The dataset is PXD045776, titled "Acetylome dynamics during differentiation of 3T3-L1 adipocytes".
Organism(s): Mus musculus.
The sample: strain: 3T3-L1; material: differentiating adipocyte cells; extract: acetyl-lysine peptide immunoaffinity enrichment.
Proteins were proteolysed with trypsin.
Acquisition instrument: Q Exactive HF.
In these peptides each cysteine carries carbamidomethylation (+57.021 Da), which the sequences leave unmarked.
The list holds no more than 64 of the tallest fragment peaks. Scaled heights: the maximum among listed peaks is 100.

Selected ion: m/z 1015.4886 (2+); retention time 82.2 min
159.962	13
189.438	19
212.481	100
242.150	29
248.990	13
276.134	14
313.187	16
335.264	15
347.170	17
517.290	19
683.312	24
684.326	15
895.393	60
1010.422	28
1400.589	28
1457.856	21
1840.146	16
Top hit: FGIAAK(ac)YQVDPDACFSAK, 60%
Interpreted peaks: {"895.39": "y8", "242.15": "internal GIA", "1010.42": "y9", "1400.59": "y12", "683.31": "y6", "313.19": "internal AAK(ac)"}